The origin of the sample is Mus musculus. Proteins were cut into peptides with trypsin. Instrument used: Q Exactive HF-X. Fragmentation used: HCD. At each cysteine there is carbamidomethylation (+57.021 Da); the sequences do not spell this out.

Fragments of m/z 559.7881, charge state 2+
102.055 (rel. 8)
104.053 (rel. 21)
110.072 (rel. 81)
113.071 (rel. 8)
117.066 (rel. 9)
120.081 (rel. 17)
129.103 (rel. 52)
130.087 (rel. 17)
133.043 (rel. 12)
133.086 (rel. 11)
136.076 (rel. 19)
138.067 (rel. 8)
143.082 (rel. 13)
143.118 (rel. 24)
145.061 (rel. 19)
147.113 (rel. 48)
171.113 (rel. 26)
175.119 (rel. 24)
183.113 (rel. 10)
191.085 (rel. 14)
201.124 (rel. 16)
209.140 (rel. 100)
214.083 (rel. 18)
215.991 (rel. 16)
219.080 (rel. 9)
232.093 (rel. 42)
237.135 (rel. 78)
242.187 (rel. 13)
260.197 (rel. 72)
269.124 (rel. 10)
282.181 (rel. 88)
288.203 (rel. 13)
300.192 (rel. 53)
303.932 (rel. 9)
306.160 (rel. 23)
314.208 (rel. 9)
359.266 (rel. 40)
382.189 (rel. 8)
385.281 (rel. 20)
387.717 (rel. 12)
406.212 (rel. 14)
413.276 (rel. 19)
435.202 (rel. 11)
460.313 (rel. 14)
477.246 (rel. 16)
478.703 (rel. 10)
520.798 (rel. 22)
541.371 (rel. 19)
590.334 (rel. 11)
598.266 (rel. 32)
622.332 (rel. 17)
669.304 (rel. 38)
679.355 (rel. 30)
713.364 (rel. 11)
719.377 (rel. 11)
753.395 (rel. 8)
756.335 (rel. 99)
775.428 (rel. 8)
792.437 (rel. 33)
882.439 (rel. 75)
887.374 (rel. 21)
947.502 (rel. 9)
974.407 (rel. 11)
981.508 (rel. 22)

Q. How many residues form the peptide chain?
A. Residue count: 9.

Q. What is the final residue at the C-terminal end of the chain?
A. Lysine, written K.

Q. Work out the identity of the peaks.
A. {"102.06": "immonium E", "110.07": "immonium H", "129.10": "y1-H2O", "130.09": "y1-NH3", "133.04": "immonium C(cam)", "136.08": "immonium Y", "147.11": "y1", "209.14": "a2", "237.14": "b2", "382.19": "b3-H2O", "406.21": "y3", "477.25": "y4", "590.33": "y5", "713.36": "b6", "719.38": "y6", "882.44": "y7", "981.51": "y8"}

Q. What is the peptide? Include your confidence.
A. HVYEIACVK
Est. probability: 0.99
Other possibilities: none

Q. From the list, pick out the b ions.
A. b2 and b6.

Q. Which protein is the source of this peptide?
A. Large ribosomal subunit protein uL11m (Mrpl11, Q9CQF0), residues 116 to 124.

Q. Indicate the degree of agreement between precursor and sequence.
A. We calculate m/z 559.7868, so the error is +2.4 ppm.

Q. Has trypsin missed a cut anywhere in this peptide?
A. None present.